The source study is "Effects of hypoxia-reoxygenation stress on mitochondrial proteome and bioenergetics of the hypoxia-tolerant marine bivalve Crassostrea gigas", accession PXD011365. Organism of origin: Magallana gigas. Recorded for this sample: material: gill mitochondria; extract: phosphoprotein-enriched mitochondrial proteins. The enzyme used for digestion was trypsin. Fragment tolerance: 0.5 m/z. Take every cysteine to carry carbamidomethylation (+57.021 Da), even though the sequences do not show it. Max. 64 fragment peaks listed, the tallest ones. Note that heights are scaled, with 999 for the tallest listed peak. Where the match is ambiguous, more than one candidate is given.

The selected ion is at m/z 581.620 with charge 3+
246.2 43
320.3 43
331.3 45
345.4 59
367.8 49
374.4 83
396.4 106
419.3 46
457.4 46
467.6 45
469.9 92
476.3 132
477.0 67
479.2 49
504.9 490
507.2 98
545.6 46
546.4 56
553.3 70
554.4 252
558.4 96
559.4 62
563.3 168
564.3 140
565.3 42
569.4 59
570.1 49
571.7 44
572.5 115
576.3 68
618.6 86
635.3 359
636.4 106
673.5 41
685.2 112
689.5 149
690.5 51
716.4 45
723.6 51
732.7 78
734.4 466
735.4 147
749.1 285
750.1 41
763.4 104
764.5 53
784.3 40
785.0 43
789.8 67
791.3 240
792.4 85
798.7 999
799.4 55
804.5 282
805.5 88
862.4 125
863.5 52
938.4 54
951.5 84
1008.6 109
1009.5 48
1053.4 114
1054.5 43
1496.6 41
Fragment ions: b14 2+ (798.7), b9 2+ (504.9), b13 2+ (734.4), y13 2+ (749.1), b10 2+ (554.4), b8 2+ (476.3), y12 2+ (685.2), b9 (1008.6), y4 (507.2), b11 2+ or y5-H2O (618.6), b8 (951.5), b9 M+1 (1009.5), y13 (1496.6)
Shortlist:
1. VFKSMENDGVEMTKK | 0.99
PTMs: none
Chemical formula: C74H123N19O25S2
Monoisotopic mass: 1741.8379 Da
Source protein: Protein GRINL1A (CGI_10008193, K1Q782)
Position in protein: 110-124
Organism: Magallana gigas
Residues the ladder does not order: V1-F2, S4-D8, M12-T13